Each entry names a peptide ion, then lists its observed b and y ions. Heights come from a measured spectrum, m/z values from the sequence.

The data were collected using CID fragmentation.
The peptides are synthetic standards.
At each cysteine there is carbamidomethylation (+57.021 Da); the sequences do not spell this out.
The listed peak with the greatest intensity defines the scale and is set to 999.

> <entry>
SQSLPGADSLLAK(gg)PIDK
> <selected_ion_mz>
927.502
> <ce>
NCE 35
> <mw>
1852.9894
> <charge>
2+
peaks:
1438.790(999) = y13; 719.899(719) = y13 2+;
472.277(559) = y4; 1382.727(430) = b13;
714.414(270) = y5; 785.452(260) = y6;
819.957(190) = y15 2+; 898.536(170) = y7;
1098.652(150) = y9; 776.441(140) = y14 2+;
1213.679(140) = y10; 756.352(70) = b8;
854.449(70) = b16 2+; 1140.589(70) = b12;
1069.552(60) = b11; 1011.620(50) = y8;
1341.737(50) = y12; 303.130(40) = b3;
416.214(40) = b4; 549.830(30) = y9 2+;
641.325(30) = b7; 956.468(30) = b10;
1284.716(30) = y11; 1638.906(30) = y15;
1592.864(20) = b15; 262.140(10) = y2;
513.267(10) = b5; 843.384(10) = b9;
883.986(10) = y16 2+; 1707.891(10) = b16

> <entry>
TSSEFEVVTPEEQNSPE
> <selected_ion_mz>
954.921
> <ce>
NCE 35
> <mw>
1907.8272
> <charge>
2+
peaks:
1030.432(999) = y9; 879.409(559) = b8;
929.385(509) = y8; 980.457(180) = b9;
1129.501(110) = y10; 780.341(80) = b7;
1228.569(60) = y11; 681.273(40) = b6;
1664.729(40) = b15; 832.332(20) = y7;
1357.612(20) = y12; 552.230(10) = b5;
574.247(10) = y5; 703.289(10) = y6;
1206.552(10) = b11; 1504.680(10) = y13

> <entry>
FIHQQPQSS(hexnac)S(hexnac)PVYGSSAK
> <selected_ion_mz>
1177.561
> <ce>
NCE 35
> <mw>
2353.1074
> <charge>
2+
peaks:
654.336(999) = b5; 966.479(909) = b8;
808.420(330) = y8; 1700.786(270) = y13;
526.277(260) = b4; 612.299(240) = y6;
398.219(180) = b3; 1047.485(150) = y16 2+;
449.235(120) = y5; 879.447(120) = b7;
1098.531(120) = y9; 1643.755(60) = b11;
1475.675(50) = y11; 1828.845(50) = y14;
1104.508(40) = b17 2+; 1388.643(40) = y10;
1742.823(40) = b12; 392.214(20) = y4;
751.389(20) = b6; 1256.591(20) = b9;
1546.702(20) = b10; 1905.886(20) = b13;
1956.903(20) = y15; 711.367(10) = y7

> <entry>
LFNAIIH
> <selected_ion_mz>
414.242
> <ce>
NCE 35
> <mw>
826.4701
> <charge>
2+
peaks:
567.325(999) = y5; 261.160(380) = b2;
453.282(120) = y4; 382.245(80) = y3;
714.393(80) = y6; 375.203(70) = b3;
269.161(50) = y2; 446.240(50) = b4;
156.077(30) = y1; 357.700(30) = y6 2+;
559.324(20) = b5; 672.408(10) = b6